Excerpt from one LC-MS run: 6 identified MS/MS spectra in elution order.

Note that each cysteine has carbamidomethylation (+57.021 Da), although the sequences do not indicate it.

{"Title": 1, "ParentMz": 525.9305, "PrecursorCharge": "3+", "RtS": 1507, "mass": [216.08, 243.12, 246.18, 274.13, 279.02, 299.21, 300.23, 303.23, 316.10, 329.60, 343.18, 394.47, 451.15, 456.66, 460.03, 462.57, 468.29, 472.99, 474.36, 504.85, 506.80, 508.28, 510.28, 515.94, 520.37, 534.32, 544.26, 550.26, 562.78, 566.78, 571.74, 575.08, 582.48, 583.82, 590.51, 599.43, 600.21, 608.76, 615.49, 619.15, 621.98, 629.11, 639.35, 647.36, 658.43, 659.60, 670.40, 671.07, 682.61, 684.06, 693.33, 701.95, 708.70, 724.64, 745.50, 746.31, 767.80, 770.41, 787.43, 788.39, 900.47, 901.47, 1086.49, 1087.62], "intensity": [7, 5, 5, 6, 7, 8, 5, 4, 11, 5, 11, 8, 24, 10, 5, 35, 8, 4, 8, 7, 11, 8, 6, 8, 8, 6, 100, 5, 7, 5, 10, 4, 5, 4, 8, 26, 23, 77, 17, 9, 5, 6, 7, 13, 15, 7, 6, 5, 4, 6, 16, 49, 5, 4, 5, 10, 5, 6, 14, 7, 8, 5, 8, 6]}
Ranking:
1) SSWEGELENQLKR [0.99]
What each peak is: 303.23 = y2; 343.18 = b3-H2O; 468.29 = y11³⁺; 544.26 = y4; 571.74 = b10-H2O²⁺; 599.43 = y10-H2O²⁺; 608.76 = y10²⁺; 658.43 = y5; 659.60 = y5 iso1; 787.43 = y6; 788.39 = y6 iso1; 900.47 = y7; 901.47 = y7 iso1; 1086.49 = y9; 1087.62 = y9 iso1

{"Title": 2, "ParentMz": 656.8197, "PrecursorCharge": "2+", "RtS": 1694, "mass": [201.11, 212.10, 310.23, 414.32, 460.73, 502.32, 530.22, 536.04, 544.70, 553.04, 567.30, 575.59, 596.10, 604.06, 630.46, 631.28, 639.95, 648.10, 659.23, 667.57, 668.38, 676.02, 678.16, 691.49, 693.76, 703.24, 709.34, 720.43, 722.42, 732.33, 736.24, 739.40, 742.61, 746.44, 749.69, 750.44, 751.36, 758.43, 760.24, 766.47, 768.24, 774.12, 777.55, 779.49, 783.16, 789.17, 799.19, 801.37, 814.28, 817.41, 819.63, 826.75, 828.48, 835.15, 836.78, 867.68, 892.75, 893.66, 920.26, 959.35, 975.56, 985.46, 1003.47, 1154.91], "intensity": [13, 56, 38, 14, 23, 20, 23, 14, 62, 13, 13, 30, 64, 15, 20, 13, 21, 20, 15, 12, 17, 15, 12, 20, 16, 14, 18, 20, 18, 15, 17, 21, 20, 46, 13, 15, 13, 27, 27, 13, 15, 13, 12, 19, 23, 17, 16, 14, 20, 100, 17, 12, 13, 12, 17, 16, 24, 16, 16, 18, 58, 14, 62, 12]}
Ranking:
1) (pyro)-QLPAHTDAWKY [0.99]
What each peak is: 310.23 = y2; 460.73 = y7²⁺; 502.32 = a5 or b9²⁺; 530.22 = b5; 544.70 = y9²⁺; 567.30 = y4; 648.10 = parent-H2O²⁺; 746.44 = b7; 817.41 = b8; 985.46 = b9-H2O; 1003.47 = b9

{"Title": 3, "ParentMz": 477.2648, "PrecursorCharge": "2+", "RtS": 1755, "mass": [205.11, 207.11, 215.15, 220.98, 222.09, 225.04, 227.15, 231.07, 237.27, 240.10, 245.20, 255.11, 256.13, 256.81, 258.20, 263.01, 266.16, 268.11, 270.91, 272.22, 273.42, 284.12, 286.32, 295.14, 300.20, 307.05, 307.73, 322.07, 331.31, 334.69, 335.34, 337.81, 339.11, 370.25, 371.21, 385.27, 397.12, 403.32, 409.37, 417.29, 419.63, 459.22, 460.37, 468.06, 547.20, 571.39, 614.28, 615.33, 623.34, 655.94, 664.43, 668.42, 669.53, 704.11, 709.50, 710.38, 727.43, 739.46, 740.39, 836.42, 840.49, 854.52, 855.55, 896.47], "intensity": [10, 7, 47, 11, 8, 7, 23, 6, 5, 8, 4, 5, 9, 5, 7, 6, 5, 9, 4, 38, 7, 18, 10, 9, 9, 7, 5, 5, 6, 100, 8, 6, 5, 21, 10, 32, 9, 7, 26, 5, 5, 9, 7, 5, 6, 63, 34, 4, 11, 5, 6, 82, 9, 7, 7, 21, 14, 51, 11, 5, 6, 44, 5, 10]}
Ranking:
1) VDAPWLPR [0.99]
What each peak is: 215.15 = b2; 255.11 = y2-NH3; 258.20 = a3; 268.11 = b3-H2O; 272.22 = y2; 286.32 = b3 or y4²⁺; 334.69 = y5²⁺; 370.25 = y6²⁺; 385.27 = y3; 571.39 = y4; 664.43 = b6-H2O; 668.42 = y5; 669.53 = y5 iso1; 739.46 = y6; 740.39 = y6 iso1; 836.42 = y7-H2O; 854.52 = y7; 855.55 = y7 iso1

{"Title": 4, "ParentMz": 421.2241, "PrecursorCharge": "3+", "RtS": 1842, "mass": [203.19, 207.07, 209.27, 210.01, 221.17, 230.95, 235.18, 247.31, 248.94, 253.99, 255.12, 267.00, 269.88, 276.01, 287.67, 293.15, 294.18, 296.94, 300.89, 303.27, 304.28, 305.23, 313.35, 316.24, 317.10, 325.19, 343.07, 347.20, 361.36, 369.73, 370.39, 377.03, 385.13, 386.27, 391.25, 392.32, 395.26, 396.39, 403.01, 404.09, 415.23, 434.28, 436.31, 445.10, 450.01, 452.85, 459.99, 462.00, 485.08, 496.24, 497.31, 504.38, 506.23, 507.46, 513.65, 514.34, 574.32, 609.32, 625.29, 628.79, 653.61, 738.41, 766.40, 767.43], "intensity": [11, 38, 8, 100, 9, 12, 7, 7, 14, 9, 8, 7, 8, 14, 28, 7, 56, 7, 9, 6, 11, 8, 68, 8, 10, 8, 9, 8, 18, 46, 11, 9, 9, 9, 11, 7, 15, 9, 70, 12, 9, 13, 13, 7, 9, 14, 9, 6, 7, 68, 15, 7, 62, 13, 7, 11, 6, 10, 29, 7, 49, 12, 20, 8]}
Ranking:
1) SFRDFLTTFK [0.99]
What each peak is: 207.07 = a2; 235.18 = b2; 294.18 = y2; 391.25 = b3; 395.26 = y3; 415.23 = parent-H2O³⁺; 434.28 = b7²⁺; 436.31 = y7²⁺; 496.24 = y4; 497.31 = y4 iso1; 506.23 = b4; 514.34 = y8²⁺; 609.32 = y5; 766.40 = b6; 767.43 = b6 iso1

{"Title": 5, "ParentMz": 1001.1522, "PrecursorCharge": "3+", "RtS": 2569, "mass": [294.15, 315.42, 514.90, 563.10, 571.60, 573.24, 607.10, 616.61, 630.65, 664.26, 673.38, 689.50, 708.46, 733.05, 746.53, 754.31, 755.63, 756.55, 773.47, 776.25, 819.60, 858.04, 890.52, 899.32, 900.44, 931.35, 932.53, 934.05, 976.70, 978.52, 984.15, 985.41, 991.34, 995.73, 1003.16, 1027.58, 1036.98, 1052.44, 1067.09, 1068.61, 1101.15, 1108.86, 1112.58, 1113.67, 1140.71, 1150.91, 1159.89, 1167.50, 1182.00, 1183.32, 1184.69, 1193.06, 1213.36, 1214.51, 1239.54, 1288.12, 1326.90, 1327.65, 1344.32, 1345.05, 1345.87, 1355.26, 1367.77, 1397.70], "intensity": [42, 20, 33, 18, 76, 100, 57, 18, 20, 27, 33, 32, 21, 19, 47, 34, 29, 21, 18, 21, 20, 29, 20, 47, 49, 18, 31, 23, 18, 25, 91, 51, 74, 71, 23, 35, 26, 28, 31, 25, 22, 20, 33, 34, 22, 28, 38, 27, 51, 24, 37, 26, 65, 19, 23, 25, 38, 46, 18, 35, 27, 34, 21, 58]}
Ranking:
1) RDTSLPNDQLFGFLAITKDDDDETFK [0.99]
What each peak is: 294.15 = y2; 573.24 = b5; 746.53 = b13²⁺; 754.31 = y6; 858.04 = y15²⁺; 899.32 = b8; 931.35 = y16²⁺; 984.15 = y8; 1027.58 = b9; 1052.44 = y18²⁺; 1067.09 = b19²⁺; 1112.58 = y9; 1140.71 = b10; 1182.00 = b21²⁺; 1213.36 = y10; 1214.51 = y10 iso1; 1239.54 = b22²⁺; 1397.70 = y12

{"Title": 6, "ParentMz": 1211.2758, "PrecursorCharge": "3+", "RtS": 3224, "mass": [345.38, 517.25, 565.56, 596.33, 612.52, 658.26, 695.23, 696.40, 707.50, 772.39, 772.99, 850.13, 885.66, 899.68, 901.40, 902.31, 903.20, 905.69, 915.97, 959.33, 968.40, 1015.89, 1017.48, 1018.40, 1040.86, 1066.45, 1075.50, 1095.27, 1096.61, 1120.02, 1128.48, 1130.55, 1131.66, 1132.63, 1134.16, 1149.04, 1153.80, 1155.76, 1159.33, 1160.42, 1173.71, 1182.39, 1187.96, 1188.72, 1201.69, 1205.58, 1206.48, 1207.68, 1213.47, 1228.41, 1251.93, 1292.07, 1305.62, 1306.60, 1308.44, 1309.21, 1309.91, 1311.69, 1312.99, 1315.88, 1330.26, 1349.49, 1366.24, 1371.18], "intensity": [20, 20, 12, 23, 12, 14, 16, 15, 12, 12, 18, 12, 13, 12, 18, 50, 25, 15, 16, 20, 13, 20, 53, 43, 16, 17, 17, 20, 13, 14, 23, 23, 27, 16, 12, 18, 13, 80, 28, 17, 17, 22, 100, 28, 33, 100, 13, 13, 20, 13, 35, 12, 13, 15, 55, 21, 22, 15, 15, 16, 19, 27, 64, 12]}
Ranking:
1) APPSQDVLKEIFNLYDEELDGKIDGTQVGDVAR [0.90]
What each peak is: 517.25 = y5; 596.33 = b6; 695.23 = b7; 772.39 = y15²⁺; 899.68 = y24³⁺; 901.40 = y17²⁺; 902.31 = y9; 903.20 = y9 iso1; 915.97 = b16²⁺; 1017.48 = y10; 1018.40 = y10 iso1; 1130.55 = y11; 1159.33 = b20²⁺; 1187.96 = b21²⁺ or y32³⁺; 1205.58 = parent-H2O³⁺; 1251.93 = b22²⁺; 1308.44 = b23²⁺

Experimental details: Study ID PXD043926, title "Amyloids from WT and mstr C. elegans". Material from Caenorhabditis elegans was analysed. The study profiles the amyloid proteome of Caenorhabditis elegans, comparing wild-type (N2) worms with an mstr strain. Amyloids were enriched from young adult worms and analysed by bottom-up proteomics. Young adult worms homogenized in NP-40 lysis buffer, Benzonase-treated; insoluble pellet washed, amyloids recovered in water washes and salted out with 200 mM NaCl; trypsin and chymotrypsin digestion; Orbitrap Fusion Lumos LC-MS/MS. Sample details: strain: N2; genotype: wild type; material: whole worms; time: young adult; extract: amyloid enrichment (water-recovered, NaCl-precipitated insoluble fraction). The proteins were cleaved with trypsin. Data were collected with HCD fragmentation on Orbitrap Fusion Lumos. Fragment masses are of low resolution, good to about 0.5 m/z.